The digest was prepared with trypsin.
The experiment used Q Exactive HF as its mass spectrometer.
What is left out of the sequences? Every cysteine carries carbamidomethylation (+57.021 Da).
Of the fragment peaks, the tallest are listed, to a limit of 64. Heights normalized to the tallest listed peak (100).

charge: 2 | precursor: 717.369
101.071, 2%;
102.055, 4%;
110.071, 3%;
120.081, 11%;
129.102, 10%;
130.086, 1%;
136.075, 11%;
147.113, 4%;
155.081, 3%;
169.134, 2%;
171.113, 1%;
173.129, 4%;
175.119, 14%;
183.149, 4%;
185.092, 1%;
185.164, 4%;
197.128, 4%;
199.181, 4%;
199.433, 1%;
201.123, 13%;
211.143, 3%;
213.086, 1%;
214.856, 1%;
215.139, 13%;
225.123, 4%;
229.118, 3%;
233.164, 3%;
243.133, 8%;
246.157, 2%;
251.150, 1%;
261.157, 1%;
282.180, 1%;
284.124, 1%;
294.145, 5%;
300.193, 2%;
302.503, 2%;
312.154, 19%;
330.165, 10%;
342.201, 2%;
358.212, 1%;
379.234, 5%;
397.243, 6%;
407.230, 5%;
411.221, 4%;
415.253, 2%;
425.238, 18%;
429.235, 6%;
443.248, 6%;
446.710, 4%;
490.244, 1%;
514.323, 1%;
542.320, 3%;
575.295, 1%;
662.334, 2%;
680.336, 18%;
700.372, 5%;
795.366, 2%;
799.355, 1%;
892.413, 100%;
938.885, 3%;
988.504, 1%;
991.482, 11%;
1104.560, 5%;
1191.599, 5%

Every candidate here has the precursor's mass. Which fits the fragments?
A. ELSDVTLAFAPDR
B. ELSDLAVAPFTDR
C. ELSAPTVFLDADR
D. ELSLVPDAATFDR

Answer: D (ELSLVPDAATFDR). Matches among the b and y ions: 5 for A, 5 for B, 5 for C and 12 for D.

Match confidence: 0.99
Annotated peaks:
892.41 y(8)
312.15 b(3)-H2O
680.34 y(6)
425.24 b(4)-H2O
175.12 y(1)
215.14 a(2)
201.12 int. LS
120.08 imm(F)
991.48 y(9)
330.17 b(3)
243.13 b(2)
397.24 int. SLVP
443.25 b(4)
1104.56 y(10)
1191.60 y(11)
173.13 int. LS-CO
197.13 int. VP
102.06 a(1)
225.12 b(2)-H2O
446.71 y(8) 2+
542.32 b(5)
795.37 y(7)
415.25 a(4)
169.13 int. VP-CO
662.33 y(6)-H2O
300.19 int. SLV
514.32 a(5)
284.12 int. PDA
213.09 int. PD
282.18 int. SLV-H2O
185.09 int. PD-CO